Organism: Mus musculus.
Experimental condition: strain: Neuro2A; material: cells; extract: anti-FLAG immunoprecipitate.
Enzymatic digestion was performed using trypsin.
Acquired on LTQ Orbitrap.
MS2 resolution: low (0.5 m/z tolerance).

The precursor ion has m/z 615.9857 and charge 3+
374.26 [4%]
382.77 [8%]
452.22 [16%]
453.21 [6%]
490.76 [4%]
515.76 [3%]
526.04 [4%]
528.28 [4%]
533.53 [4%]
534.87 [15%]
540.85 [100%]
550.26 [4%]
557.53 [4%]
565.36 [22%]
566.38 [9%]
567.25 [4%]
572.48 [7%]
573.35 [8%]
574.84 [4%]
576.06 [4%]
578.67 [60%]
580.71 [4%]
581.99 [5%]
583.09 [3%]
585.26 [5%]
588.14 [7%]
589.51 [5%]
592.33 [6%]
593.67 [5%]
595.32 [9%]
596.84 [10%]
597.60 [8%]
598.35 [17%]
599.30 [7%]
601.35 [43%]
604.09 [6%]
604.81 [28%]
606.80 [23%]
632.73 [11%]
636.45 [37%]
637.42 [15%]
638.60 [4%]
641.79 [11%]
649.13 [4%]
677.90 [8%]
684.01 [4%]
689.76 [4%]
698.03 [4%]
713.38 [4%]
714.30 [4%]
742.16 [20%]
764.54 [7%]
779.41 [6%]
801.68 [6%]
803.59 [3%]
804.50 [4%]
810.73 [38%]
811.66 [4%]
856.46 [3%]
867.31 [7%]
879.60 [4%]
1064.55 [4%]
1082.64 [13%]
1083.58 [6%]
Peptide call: ILH[+57.0215]ESTQTDKALYNR
Reliability: 55%
Other contenders: ILHE[+57.0215]STQTDKALYNR (15%)
The peaks do not settle the modification site.
Observed mass: 1844.935 Da
Assigned peaks for the first candidate: 452.22 -> y3; 565.36 -> y4; 636.45 -> y5; 764.54 -> y6; 879.60 -> y7; 810.73 -> y13^2; 540.85 -> y13^3; 578.67 -> y14^3; 1082.64 -> b9; 641.79 -> b11^2; 698.03 -> b12^2; 1064.55 -> b9-18; 453.21 -> y3 13C; 566.38 -> y4 13C; 1083.58 -> b9 13C